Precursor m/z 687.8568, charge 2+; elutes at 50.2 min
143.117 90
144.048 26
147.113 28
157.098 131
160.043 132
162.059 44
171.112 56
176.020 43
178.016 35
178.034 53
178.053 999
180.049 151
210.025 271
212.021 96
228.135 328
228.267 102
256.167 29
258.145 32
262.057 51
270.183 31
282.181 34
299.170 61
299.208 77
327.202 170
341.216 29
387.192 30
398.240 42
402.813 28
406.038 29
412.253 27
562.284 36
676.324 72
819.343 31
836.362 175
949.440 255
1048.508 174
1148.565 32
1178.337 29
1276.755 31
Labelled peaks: y(1) +K = 147.113, y(5) = 562.284, y(6) +N = 676.324, y(7) +C[Carbamidomethyl] = 836.362, y(8) +I = 949.440, y(9) +V = 1048.508, b(2) +GV = 157.098, b(3) +A = 228.135, b(4) +V = 327.202, y(2)-H2O = 258.145, y(3)-NH3 = 387.192, a(4) = 299.208, internal VAV = 270.183
Candidate: GVAVVIC[Carbamidomethyl]NGTQEK
Certainty: 0.99
Competing matches: none close
Modifications: carbamidomethylation on C7; Chemical formula: C57H99N17O20S; Monoisotopic mass: 1373.6973 Da; Mass error: +1.3 ppm; Share of listed intensity explained: 38%; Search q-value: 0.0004; Measured neutral mass: 1373.699 Da

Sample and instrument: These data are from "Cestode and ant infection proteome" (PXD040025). The sample is from Temnothorax nylanderi. The study asks how the cestode Anomotaenia brevis changes its ant intermediate host Temnothorax nylanderi, which lives longer and changes behaviour and colour when infected. Haemolymph proteomes of infected ants and uninfected ants were compared to find parasite-secreted proteins and shifts in host proteins. The protease here was trypsin. Spectra from Q Exactive HF, fragmentation method HCD.